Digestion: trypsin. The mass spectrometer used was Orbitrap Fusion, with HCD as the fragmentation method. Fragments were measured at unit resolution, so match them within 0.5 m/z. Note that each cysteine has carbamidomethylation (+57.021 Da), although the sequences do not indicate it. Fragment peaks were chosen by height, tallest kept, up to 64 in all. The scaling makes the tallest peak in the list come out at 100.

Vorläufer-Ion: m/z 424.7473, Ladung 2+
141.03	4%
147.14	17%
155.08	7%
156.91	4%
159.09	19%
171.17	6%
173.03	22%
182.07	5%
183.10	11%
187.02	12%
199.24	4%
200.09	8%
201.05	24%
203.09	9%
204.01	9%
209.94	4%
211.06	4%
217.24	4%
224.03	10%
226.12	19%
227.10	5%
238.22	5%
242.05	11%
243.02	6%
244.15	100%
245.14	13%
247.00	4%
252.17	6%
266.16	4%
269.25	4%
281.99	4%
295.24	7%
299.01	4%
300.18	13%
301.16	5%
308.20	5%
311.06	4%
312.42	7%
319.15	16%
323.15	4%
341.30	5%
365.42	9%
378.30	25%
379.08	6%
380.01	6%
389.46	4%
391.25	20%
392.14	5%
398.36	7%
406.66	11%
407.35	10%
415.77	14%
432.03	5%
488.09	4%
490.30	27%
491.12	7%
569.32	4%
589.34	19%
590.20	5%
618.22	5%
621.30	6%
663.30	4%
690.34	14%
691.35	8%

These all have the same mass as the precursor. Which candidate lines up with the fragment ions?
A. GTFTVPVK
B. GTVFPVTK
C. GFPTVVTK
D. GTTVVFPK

GTTVVFPK, option D.

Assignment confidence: firm, 99%
Matched peaks: 244.15 y2; 490.30 y4; 391.25 y3; 159.09 b2; 226.12 y2-H2O; 589.34 y5; 147.14 y1; 415.77 p-H2O²⁺; 690.34 y6; 242.05 b3-H2O; 491.12 y4 isotope; 590.20 y5 isotope; 392.14 y3 isotope; 141.03 b2-H2O